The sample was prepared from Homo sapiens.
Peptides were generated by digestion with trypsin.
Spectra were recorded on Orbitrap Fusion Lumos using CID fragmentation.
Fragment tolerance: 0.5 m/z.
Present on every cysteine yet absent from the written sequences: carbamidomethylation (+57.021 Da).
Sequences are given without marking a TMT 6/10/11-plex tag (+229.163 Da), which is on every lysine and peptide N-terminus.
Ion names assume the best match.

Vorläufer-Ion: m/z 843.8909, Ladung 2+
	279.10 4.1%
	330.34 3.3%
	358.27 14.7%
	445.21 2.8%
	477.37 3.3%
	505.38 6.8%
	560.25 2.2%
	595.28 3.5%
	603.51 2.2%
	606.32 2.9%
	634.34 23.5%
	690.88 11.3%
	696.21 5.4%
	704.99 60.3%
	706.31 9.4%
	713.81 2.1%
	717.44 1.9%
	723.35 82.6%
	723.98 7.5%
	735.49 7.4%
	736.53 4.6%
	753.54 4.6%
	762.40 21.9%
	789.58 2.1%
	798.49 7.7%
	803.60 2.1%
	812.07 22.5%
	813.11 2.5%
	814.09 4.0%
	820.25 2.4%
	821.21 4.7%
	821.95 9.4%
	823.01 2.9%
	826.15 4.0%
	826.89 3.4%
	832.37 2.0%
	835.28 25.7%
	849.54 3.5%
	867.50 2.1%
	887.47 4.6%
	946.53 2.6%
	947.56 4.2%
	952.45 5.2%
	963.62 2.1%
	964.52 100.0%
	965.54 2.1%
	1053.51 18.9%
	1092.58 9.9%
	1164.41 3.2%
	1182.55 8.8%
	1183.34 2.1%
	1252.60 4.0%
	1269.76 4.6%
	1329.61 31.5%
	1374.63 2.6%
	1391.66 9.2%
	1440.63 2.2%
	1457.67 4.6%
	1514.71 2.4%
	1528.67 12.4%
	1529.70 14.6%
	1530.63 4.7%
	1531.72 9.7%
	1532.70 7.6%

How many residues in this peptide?
A total of 11 residues.

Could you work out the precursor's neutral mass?
The expression (m/z − 1.00728) × 2 evaluates to 1685.767 Da.

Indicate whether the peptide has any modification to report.
Nope.

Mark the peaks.
279.10: y2+, 595.28: y4+, 723.35: y5+, 952.45: y7+, 1053.51: y8+, 1182.55: y9+, 1329.61: y10+, 358.27: b1+, 505.38: b2+, 634.34: b3+, 735.49: b4+, 849.54: b5+, 964.52: b6+, 1092.58: b7+, 1252.60: b8+, 704.99: b9++, 706.31: y5-NH3+, 717.44: b4-H2O+, 832.37: b5-NH3+, 946.53: b6-H2O+, 947.56: b6-NH3+, 1391.66: b9-NH3+, 330.34: a1+, 477.37: a2+, 606.32: a3+, 835.28: precursor-H2O++, 736.53: b4+ isotope, 965.54: b6+ isotope

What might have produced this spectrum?
QFETNDQCRPY
Assignment confidence: 99%

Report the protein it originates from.
Sulfate transporter (SLC26A2, P50443), residues 41 to 51.

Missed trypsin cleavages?
The peptide contains none.